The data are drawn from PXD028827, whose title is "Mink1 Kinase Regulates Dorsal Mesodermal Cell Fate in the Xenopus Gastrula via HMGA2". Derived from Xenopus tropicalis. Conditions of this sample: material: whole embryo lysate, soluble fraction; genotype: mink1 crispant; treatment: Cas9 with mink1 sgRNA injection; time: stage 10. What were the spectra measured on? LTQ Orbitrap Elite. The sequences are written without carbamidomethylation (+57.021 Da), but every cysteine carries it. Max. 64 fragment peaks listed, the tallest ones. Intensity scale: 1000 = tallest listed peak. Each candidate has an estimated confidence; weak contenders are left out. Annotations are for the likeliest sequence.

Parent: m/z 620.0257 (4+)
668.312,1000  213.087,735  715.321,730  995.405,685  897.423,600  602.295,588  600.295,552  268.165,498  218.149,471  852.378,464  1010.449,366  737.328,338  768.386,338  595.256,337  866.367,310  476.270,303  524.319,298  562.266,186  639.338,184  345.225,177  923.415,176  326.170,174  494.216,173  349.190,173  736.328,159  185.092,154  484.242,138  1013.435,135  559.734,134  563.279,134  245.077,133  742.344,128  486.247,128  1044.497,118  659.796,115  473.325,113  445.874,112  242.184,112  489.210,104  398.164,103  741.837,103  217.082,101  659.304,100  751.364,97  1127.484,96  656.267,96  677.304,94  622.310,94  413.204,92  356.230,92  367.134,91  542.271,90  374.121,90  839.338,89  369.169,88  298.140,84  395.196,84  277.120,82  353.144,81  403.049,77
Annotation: 185.092 (internal PD-CO), 213.087 (internal PD), 217.082 (internal DE-CO), 218.149 (y2), 242.184 (b2), 245.077 (internal DE), 277.120 (internal EF), 326.170 (internal PDL), 349.190 (y3), 356.230 (b3), 367.134 (internal HN[+0.9840]N), 369.169 (b6²⁺), 374.121 (internal DEE), 413.204 (internal PDLS), 445.874 (y12³⁺), 484.242 (internal PDLSA), 486.247 (y4), 489.210 (b8-H2O²⁺), 524.319 (b5-H3PO4), 559.734 (y19⁴⁺), 562.266 (y10²⁺), 600.295 (y5), 622.310 (b5), 639.338 (b6-H3PO4), 659.304 (y12-H2O²⁺), 659.796 (y12-NH3²⁺), 668.312 (y12²⁺), 715.321 (y6), 737.328 (b6), 741.837 (y13²⁺), 742.344 (y13²⁺ isotope), 768.386 (b7-H3PO4), 852.378 (y7), 866.367 (b7), 897.423 (b8-H3PO4), 923.415 (y8), 995.405 (b8), 1010.449 (y9), 1044.497 (b9-H3PO4)
Rank 1: LKNS[+79.9663]VDEEFPDLSAHN[+0.9840]NHMAK 0.90; else LKNS[+79.9663]VDEEFPDLSAHNN[+0.9840]HMAK 0.10
These differ only in where the modification sits.
Mass error: +0.3 ppm | Explained intensity: 74% | Cleavages seen: 16 of 20 | Measured neutral mass: 2476.074 Da | Residues whose order the peaks leave open: L1-K2, S4-V5, P10-D11, A20-K21